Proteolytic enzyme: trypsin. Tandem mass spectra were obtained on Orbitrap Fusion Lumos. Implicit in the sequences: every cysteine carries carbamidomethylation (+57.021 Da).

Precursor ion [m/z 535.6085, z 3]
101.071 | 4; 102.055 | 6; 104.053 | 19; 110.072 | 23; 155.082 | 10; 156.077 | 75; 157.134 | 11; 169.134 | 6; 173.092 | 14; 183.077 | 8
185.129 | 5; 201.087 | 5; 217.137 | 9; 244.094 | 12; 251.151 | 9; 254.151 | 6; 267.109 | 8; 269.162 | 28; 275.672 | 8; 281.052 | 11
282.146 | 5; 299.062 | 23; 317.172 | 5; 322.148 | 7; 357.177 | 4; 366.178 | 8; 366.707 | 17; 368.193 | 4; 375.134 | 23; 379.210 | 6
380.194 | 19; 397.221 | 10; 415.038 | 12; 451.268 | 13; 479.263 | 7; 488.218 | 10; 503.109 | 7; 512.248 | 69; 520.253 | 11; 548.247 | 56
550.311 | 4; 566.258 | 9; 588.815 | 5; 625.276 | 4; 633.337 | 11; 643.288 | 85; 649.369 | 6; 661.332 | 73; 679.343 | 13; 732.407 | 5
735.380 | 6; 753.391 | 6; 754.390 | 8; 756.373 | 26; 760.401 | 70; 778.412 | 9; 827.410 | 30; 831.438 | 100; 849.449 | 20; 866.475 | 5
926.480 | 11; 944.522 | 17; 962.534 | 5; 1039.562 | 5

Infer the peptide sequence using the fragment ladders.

The neutral mass is 1603.804 Da for the 3+ precursor at m/z 535.6085.

y-ion ladder, read starting at the C-terminus, from H2O plus a proton (19.018):
y1 156.077: +137.059 = H
y2 269.162: +113.085 = L/I
y3 397.221: +128.059 = Q
y4 512.248: +115.027 = D
y5 643.288: +131.040 = M
y6 756.373: +113.085 = L/I
y7 827.410: +71.037 = A
y8 926.480: +99.070 = V
y9 1039.562: +113.082 = L/I
What remains between the final y ion and the whole peptide (MH+)? 565.25 = a gap of unknown composition

b ions read from the N-terminal end; the starting point is a proton (1.007):
b2 201.087: +200.080 = possibly A + E
b? 566.258: +365.171 = a gap of unknown composition
b? 679.343: +113.085 = L/I
b? 778.412: +99.069 = V
b? 849.449: +71.037 = A
b? 962.534: +113.085 = L/I

These steps get as far as [200.080 Da][365.171 Da]LVALMDQLH, leaving the gaps open. I and L are not distinguished.

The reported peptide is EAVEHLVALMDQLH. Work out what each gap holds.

200.080: EA, 200.080 by calculation
365.171: VEH, 365.170 by calculation
Calculated mass 1603.803 Da; observed 1603.804 Da.

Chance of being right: 99%
Fragment annotation: 156.077 = y1 +H | 269.162 = y2 +L | 397.221 = y3 +Q | 512.248 = y4 +D | 643.288 = y5 +M | 322.148 = y5^2+ | 756.373 = y6 +L | 827.410 = y7 +A | 926.480 = y8 +V | 1039.562 = y9 +L | 588.815 = y10^2+ +H | 201.087 = b2 +EA | 566.258 = b5 +VEH | 679.343 = b6 +L | 778.412 = b7 +V | 849.449 = b8 +A | 962.534 = b9 +L | 251.151 = y2-H2O | 379.210 = y3-H2O | 380.194 = y3-NH3 | 625.276 = y5-H2O | 183.077 = b2-H2O | 282.146 = b3-H2O | 548.247 = b5-H2O | 661.332 = b6-H2O | 760.401 = b7-H2O | 831.438 = b8-H2O | 944.522 = b9-H2O | 102.055 = a1 | 173.092 = a2 | 157.134 = int AL-CO | 185.129 = int AL | 244.094 = int DQ | 267.109 = int EH | 357.177 = int DQL | 366.178 = int VEH | 375.134 = int MDQ | 479.263 = int VEHL | 488.218 = int LMDQ | 101.071 = imm Q | 104.053 = imm M | 110.072 = imm H